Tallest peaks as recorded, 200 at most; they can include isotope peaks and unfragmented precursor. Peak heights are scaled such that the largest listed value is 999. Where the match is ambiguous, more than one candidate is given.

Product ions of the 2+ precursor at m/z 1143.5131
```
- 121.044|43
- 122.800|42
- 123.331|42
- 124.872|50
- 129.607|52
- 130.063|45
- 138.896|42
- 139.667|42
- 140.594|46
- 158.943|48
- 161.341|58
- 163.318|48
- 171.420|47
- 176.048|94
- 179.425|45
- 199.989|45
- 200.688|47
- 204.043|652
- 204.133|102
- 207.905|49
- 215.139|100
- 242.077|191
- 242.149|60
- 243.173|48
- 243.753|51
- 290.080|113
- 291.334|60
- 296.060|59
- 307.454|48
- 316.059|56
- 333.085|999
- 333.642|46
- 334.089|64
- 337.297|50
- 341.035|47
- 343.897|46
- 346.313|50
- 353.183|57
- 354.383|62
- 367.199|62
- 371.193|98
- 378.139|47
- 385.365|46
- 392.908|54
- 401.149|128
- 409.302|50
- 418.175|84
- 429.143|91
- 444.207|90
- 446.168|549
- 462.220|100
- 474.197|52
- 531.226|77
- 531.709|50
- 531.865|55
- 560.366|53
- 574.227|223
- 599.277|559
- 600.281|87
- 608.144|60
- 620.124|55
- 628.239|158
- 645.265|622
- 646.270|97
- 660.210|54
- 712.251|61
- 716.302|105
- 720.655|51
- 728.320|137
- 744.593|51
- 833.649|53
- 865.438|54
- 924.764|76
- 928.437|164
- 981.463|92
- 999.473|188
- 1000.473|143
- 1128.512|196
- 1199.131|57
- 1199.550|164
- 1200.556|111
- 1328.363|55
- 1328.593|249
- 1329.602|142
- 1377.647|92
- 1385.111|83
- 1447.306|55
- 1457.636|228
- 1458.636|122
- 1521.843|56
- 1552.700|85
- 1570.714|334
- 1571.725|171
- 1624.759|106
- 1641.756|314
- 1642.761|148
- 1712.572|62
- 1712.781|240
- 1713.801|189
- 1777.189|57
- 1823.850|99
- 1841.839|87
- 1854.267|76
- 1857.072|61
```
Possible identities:
- [Carbamyl]-C[Carbamidomethyl]ELQAALEEAEASLEHEEGK: 0.50
- [Carbamyl]-C[Carbamidomethyl]EIQAALEEAEASLEHEEGK: 0.50
Annotation under the best match:
176.048	a1
204.043	b1
204.133	y2
242.149	LQ internal
333.085	b2
334.089	b2 13C
353.183	ELQ-H2O internal
371.193	ELQ internal
418.175	a3
444.207	y4-H2O
446.168	b3
462.220	y4
574.227	b4
599.277	y5
600.281	y5 13C
628.239	b5-NH3
645.265	b5
646.270	b5 13C
716.302	b6
728.320	y6
928.437	y8
981.463	y9-H2O
999.473	y9
1000.473	y9 13C
1128.512	y10
1199.550	y11
1200.556	y11 13C
1328.593	y12
1329.602	y12 13C
1457.636	y13
1458.636	y13 13C
1552.700	y14-H2O
1570.714	y14
1571.725	y14 13C
1641.756	y15
1642.761	y15 13C
1712.781	y16

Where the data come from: Biological source: Homo sapiens. Sample details: clinical group: histologically normal; time: adult; material: esophagus; extract: basic reversed-phase peptide fractionation; method: basic reversed-phase fractionation, LTQ Orbitrap Elite; fraction: 11. Digestion of the proteins employed trypsin. Ions fragmented via HCD.